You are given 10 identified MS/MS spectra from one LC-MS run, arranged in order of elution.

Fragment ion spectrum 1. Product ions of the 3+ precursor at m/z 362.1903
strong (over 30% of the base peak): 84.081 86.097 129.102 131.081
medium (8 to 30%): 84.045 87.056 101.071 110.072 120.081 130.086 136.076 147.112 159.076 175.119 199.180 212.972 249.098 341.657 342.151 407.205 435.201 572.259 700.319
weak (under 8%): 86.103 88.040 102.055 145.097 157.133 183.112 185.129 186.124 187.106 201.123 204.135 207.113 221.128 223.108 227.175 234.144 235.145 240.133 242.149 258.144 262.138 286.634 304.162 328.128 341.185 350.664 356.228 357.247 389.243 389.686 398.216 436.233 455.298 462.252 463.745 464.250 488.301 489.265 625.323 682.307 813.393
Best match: SALIQHMER
Certainty: 99%
Fragment ions:
m/z 86.097: immonium L/I
m/z 131.081: a2
m/z 700.319: y5
m/z 199.180: internal LI-CO
m/z 159.076: b2
m/z 341.657: y5-H2O++
m/z 572.259: y4
m/z 342.151: y5-NH3++
m/z 175.119: y1
m/z 84.045: immonium E-H2O
m/z 110.072: immonium H
m/z 101.071: immonium Q
m/z 435.201: y3
m/z 407.205: y6++
m/z 286.634: y4++
m/z 157.133: internal AL-CO
m/z 227.175: internal LI
m/z 464.250: y7++ isotope
m/z 102.055: immonium E
m/z 463.745: y7++
m/z 304.162: y2
m/z 242.149: internal IQ
m/z 350.664: y5++
m/z 682.307: y5-H2O
m/z 185.129: internal AL

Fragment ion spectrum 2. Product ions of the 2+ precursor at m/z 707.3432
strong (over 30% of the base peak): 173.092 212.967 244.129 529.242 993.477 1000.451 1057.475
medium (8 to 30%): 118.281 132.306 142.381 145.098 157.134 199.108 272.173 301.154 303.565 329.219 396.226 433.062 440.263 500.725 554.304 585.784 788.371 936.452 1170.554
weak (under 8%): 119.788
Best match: TAALGPDSM(+15.99)GGPAPR
Certainty: 99%
Fragment ions:
m/z 244.129: b3
m/z 1057.475: y11
m/z 173.092: b2
m/z 1000.451: y10
m/z 529.242: y11++
m/z 993.477: y11-CH4SO
m/z 936.452: y10-CH4SO
m/z 500.725: y10++
m/z 554.304: y6
m/z 585.784: y12++
m/z 272.173: y2
m/z 788.371: y8
m/z 1170.554: y12
m/z 145.098: a2
m/z 396.226: b5-H2O
m/z 440.263: y4

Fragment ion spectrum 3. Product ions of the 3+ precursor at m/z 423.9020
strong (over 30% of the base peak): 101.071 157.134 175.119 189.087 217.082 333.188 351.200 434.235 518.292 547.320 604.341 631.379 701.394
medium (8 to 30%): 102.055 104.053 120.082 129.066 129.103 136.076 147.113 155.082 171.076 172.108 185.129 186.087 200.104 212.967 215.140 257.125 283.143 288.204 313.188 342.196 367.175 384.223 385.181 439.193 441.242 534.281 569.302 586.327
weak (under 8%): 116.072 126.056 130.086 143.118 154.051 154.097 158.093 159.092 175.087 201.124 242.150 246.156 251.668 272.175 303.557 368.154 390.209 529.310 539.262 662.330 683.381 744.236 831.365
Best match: ALQAGQPGLTSAR
Certainty: 99%
Fragment ions:
m/z 434.235: y4
m/z 701.394: y7
m/z 157.134: a2
m/z 351.200: y7++
m/z 101.071: immonium Q
m/z 604.341: y6
m/z 547.320: y5
m/z 189.087: internal TS
m/z 333.188: y3
m/z 175.119: y1
m/z 257.125: internal QAG
m/z 313.188: b3
m/z 185.129: b2
m/z 155.082: internal PG
m/z 569.302: b6
m/z 129.066: internal AG
m/z 186.087: internal GQ
m/z 384.223: b4
m/z 200.104: internal QA
m/z 171.076: internal TS-H2O
m/z 172.108: internal QA-CO
m/z 385.181: internal QAGQ
m/z 342.196: y7-H2O++
m/z 441.242: b5
m/z 215.140: internal LT
m/z 586.327: y6-H2O
m/z 534.281: y11-H2O++
m/z 246.156: y2
m/z 683.381: y7-H2O
m/z 242.150: internal LQ
m/z 158.093: y1-NH3
m/z 529.310: y5-H2O

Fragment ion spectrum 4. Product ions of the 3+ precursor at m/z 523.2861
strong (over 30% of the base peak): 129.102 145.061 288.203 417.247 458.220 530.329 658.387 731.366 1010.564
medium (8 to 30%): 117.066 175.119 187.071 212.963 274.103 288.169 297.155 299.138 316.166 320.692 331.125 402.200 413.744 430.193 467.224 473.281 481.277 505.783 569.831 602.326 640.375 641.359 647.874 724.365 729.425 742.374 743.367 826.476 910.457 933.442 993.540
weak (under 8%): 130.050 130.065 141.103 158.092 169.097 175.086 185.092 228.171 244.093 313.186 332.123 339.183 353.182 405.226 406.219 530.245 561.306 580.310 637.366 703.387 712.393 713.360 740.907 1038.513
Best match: SGEGVKPSPAQLELR
Certainty: 99%
Fragment ions:
m/z 530.329: y4
m/z 1010.564: y9
m/z 658.387: y5
m/z 145.061: b2
m/z 288.203: y2
m/z 417.247: y3
m/z 729.425: y6
m/z 742.374: b8
m/z 175.119: y1
m/z 569.831: y10++
m/z 117.066: a2
m/z 641.359: y5-NH3
m/z 187.071: internal GE
m/z 413.744: y7++
m/z 274.103: b3
m/z 647.874: y12++
m/z 320.692: y5-H2O++
m/z 910.457: b10
m/z 826.476: y7
m/z 640.375: y5-H2O
m/z 402.200: a5
m/z 724.365: b8-H2O
m/z 430.193: b5
m/z 505.783: y9++
m/z 297.155: internal PAQ
m/z 993.540: y9-NH3
m/z 331.125: b4
m/z 313.186: internal KPS
m/z 740.907: y14++
m/z 185.092: internal PS
m/z 169.097: internal PA
m/z 712.393: y13++
m/z 703.387: y13-H2O++
m/z 405.226: y7-NH3++
m/z 244.093: internal GEG
m/z 141.103: internal PA-CO
m/z 1038.513: b11
m/z 228.171: internal VK
m/z 158.092: y1-NH3
m/z 353.182: internal PSPA

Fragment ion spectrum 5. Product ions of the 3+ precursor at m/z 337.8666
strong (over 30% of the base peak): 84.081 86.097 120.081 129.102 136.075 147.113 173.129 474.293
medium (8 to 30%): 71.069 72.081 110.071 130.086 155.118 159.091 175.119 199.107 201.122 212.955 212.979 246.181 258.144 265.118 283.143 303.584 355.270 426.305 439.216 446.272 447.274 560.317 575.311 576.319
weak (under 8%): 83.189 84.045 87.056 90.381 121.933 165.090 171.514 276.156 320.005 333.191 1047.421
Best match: KLLAFYEK
Certainty: 99%
Fragment ions:
m/z 86.097: immonium L/I
m/z 120.081: immonium F
m/z 84.081: immonium K-NH3
m/z 147.113: y1
m/z 129.102: y1-H2O
m/z 136.075: immonium Y
m/z 426.305: b4
m/z 439.216: y3
m/z 258.144: y2-H2O
m/z 130.086: y1-NH3
m/z 355.270: b3
m/z 84.045: immonium E-H2O
m/z 276.156: y2

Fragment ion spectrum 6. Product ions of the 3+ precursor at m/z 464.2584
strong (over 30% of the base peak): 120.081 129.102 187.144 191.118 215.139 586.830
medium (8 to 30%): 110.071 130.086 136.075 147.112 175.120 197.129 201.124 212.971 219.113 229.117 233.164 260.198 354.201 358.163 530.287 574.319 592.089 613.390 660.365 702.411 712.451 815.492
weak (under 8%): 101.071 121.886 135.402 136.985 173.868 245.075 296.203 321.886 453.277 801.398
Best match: AFLDELKAENIK
Certainty: 99%
Fragment ions:
m/z 120.081: immonium F
m/z 191.118: a2
m/z 586.830: y10++
m/z 129.102: y1-H2O
m/z 530.287: y9++
m/z 147.112: y1
m/z 574.319: y5
m/z 219.113: b2
m/z 229.117: internal LD
m/z 660.365: y11++
m/z 358.163: internal LDE
m/z 201.124: internal LD-CO
m/z 702.411: y6
m/z 815.492: y7
m/z 130.086: y1-NH3
m/z 260.198: y2
m/z 245.075: internal DE

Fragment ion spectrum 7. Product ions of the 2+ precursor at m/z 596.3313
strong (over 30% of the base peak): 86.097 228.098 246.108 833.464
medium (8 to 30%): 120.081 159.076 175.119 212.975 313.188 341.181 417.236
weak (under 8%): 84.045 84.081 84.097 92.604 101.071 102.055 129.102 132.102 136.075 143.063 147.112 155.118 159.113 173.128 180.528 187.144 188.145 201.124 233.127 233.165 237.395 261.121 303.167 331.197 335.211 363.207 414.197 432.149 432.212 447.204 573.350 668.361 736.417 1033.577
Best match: TGSIPYWIVR
Certainty: 99%
Fragment ions:
m/z 833.464: y6
m/z 86.097: immonium L/I
m/z 228.098: b3-H2O
m/z 246.108: b3
m/z 417.236: y6++
m/z 341.181: b4-H2O
m/z 159.076: b2
m/z 175.119: y1
m/z 736.417: y5
m/z 173.128: internal SI-CO
m/z 573.350: y4
m/z 261.121: internal PY
m/z 201.124: internal SI
m/z 136.075: immonium Y
m/z 1033.577: y8
m/z 447.204: internal PYW
m/z 233.127: internal PY-CO

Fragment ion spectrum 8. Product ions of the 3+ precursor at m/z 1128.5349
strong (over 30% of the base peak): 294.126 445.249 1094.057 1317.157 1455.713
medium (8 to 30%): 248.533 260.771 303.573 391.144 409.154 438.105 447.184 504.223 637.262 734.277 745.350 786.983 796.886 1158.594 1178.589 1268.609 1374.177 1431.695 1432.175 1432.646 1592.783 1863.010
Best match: C(+71.04)FSIDNPGYEPEVVAVHPGGETVAVGGADGNVR
Certainty: 90%
Fragment ions:
m/z 1317.157: y27++
m/z 1455.713: y16
m/z 1094.057: y23++
m/z 445.249: y4
m/z 294.126: a2
m/z 1592.783: y17
m/z 1268.609: y26++
m/z 745.350: y8
m/z 1431.695: y29++
m/z 504.223: b4-H2O
m/z 1158.594: y24++
m/z 637.262: b5
m/z 1374.177: y28++
m/z 734.277: b6-NH3
m/z 409.154: b3
m/z 391.144: b3-H2O
m/z 447.184: internal PGYE
m/z 796.886: y17++

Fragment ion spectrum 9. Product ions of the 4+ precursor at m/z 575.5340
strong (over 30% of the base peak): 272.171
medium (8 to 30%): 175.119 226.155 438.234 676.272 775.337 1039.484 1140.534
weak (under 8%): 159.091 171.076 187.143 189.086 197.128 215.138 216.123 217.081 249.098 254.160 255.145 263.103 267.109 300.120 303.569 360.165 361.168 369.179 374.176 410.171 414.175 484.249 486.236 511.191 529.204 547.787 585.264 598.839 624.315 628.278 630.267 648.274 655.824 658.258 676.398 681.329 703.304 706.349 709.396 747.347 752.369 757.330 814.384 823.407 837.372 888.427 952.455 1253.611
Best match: EHFDFVLTSEAAGWPKPDPR
Certainty: 99%
Fragment ions:
m/z 272.171: y2
m/z 775.337: b6
m/z 676.272: b5
m/z 438.234: internal PKPD
m/z 226.155: internal PK
m/z 175.119: y1
m/z 709.396: y6
m/z 267.109: b2
m/z 511.191: b4-H2O
m/z 888.427: b7
m/z 529.204: b4
m/z 249.098: b2-H2O
m/z 159.091: immonium W
m/z 648.274: a5
m/z 658.258: b5-H2O
m/z 747.347: a6
m/z 757.330: b6-H2O
m/z 255.145: y2-NH3
m/z 254.160: y2-H2O
m/z 171.076: internal TS-H2O
m/z 484.249: y4
m/z 486.236: b8-H2O++
m/z 217.081: internal SE
m/z 189.086: internal TS
m/z 655.824: y12++
m/z 414.175: b3
m/z 187.143: internal LT-CO
m/z 547.787: y10++
m/z 410.171: internal FDF
m/z 215.138: internal LT
m/z 197.128: internal LT-H2O
m/z 263.103: internal FD
m/z 706.349: y13++

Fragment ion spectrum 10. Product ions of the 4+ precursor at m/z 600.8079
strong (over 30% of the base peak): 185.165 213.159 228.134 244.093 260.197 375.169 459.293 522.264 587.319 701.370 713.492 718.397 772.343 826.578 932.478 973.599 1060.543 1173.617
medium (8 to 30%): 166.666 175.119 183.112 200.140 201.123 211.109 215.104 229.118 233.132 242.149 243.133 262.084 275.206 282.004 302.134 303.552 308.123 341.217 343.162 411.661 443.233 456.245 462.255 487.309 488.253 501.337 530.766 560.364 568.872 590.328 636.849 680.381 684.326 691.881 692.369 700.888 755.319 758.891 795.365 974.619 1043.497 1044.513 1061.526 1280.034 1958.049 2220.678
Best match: VLENNSDLDQVLQDVQMPSKK
Certainty: 99%
Fragment ions:
m/z 587.319: y10++
m/z 185.165: a2
m/z 459.293: y4
m/z 213.159: b2
m/z 932.478: y8
m/z 772.343: b7
m/z 1060.543: y9
m/z 718.397: y6
m/z 522.264: y9-NH3++
m/z 701.370: y6-NH3
m/z 1173.617: y10
m/z 692.369: y12-NH3++
m/z 341.217: internal QVL
m/z 636.849: y11++
m/z 590.328: y5
m/z 343.162: internal DQV
m/z 700.888: y12++
m/z 275.206: y2
m/z 456.245: b4
m/z 755.319: b7-NH3
m/z 530.766: y9++
m/z 691.881: y12-H2O++
Apparently also in the isolation window: LNM(+15.99)ILVQILK (2+, m/z 600.87): b2 228.134, y2 260.197, b3 375.169, b4 488.253, y4 501.337, y6 713.492, y7 826.578

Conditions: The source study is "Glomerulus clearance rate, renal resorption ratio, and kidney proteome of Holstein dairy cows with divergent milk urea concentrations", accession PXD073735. The sample was obtained from Bos taurus. For digestion, trypsin was used. Spectra from Q Exactive HF.